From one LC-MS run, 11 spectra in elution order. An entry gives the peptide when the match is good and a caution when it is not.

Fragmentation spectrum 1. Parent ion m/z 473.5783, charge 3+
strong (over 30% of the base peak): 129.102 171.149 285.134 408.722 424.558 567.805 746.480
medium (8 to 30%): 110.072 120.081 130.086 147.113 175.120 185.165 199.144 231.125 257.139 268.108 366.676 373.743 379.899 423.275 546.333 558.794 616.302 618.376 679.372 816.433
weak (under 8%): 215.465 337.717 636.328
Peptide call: no reliable match

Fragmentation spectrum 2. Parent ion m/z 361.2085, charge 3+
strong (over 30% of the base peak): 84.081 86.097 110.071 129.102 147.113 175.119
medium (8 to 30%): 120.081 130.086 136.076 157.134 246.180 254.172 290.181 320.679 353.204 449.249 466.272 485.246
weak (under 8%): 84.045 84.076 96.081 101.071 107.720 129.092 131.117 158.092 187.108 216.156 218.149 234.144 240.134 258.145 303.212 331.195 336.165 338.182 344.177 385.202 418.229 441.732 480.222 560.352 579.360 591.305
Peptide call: unidentified

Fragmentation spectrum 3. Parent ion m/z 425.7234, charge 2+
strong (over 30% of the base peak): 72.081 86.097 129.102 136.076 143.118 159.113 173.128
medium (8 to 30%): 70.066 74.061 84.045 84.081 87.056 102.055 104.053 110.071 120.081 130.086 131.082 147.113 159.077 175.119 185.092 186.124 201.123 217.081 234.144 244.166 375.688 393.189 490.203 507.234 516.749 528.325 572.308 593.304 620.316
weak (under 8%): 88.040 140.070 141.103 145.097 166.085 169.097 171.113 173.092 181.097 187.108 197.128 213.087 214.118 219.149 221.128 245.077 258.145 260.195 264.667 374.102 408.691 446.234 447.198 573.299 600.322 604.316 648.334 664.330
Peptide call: TGVFNNAK
Confidence: low
Annotation: 147.113 = y1 | 446.234 = y4 | 593.304 = y5 | 159.077 = b2 | 258.145 = b3 | 129.102 = y1-H2O | 130.086 = y1-NH3 | 201.123 = y2-NH3 | 74.061 = a1 | 131.082 = a2 | 447.198 = internal-FNNA | 72.081 = imm. V | 84.081 = imm. K-NH3 | 87.056 = imm. N | 120.081 = imm. F

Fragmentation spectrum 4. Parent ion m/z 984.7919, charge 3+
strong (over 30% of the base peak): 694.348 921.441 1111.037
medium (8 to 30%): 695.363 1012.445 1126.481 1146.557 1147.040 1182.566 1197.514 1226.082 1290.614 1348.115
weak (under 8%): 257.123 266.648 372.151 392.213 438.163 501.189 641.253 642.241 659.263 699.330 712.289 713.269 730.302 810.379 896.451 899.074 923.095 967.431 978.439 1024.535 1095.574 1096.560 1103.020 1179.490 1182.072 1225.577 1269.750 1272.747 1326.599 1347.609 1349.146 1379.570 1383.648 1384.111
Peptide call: no confident match
Some peaks fit a peptide that may have been co-isolated: NAADESAAPAANKDEVAKANSDSTTEASSK (3+, m/z 984.12): 257.123 = b3 | 372.151 = b4 | 392.213 = y4 | 659.263 = b7 | 730.302 = b8 | 810.379 = y8 | 1012.445 = y10 | 1126.481 = y11 | 1326.599 = b14

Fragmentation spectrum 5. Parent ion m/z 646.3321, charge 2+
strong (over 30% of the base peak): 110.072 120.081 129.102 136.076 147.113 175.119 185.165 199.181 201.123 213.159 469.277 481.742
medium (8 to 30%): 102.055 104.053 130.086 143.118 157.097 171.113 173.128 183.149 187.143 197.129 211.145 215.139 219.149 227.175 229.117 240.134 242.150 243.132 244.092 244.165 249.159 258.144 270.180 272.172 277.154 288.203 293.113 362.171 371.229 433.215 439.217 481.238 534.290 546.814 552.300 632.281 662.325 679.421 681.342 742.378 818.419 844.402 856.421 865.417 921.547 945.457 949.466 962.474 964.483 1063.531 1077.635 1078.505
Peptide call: not identified

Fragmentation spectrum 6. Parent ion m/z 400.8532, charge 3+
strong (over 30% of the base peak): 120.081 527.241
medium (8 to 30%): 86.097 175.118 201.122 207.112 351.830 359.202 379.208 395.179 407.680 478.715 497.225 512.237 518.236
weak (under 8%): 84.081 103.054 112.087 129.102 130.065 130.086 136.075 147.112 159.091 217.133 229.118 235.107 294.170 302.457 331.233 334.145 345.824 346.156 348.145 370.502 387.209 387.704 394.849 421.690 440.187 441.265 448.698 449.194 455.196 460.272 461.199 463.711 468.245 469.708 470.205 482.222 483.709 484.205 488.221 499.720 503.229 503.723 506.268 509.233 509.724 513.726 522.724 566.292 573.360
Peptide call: none found

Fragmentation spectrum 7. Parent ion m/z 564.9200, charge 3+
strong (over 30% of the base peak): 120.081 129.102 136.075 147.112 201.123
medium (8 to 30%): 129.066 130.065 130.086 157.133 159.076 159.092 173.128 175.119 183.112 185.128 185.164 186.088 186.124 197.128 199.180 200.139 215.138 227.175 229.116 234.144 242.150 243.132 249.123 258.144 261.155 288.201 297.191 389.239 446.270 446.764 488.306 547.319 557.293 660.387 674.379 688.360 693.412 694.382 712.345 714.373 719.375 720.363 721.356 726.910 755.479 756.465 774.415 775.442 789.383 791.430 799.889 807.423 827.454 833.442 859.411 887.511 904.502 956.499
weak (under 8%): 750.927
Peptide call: unassigned

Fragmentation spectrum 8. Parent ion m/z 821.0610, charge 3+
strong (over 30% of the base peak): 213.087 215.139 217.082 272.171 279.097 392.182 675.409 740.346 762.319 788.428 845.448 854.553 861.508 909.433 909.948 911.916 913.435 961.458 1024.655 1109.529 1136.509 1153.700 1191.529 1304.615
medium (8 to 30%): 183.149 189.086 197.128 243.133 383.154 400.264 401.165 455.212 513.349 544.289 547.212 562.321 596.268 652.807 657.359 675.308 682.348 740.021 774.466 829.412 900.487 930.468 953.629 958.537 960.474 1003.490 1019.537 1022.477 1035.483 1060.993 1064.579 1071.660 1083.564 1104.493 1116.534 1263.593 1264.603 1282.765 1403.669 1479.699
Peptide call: no confident match

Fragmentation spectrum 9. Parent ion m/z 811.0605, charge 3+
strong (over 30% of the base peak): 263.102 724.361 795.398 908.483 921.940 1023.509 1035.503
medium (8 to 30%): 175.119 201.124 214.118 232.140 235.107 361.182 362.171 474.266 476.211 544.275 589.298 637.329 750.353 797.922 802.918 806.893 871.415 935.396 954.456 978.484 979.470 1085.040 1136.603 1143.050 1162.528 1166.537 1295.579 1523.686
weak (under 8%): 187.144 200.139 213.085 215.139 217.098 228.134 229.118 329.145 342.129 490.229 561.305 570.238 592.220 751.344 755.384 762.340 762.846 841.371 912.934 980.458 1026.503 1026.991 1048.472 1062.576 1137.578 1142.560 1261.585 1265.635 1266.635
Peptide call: unknown

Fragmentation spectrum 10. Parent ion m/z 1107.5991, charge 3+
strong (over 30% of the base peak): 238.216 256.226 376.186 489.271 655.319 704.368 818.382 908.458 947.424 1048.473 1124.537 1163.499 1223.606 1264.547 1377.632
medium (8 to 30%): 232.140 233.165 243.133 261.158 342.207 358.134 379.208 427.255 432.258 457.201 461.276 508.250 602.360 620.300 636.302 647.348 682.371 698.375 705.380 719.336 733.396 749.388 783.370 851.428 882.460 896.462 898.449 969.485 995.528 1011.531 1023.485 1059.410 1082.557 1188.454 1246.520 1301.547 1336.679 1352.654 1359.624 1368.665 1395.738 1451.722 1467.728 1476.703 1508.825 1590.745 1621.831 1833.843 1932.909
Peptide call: no reliable match

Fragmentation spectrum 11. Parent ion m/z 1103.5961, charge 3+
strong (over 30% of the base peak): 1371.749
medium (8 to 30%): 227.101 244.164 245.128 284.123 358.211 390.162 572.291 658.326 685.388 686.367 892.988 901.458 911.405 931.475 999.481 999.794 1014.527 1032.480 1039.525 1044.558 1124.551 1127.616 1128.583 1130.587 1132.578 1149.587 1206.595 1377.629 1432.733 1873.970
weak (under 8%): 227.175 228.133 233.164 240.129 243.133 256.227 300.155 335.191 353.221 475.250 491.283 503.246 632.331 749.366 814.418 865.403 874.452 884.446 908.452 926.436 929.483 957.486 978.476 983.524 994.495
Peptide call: unassigned

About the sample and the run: This sample is of Nasonia vitripennis origin. Digestion protease: trypsin. Instrument | Q Exactive HF.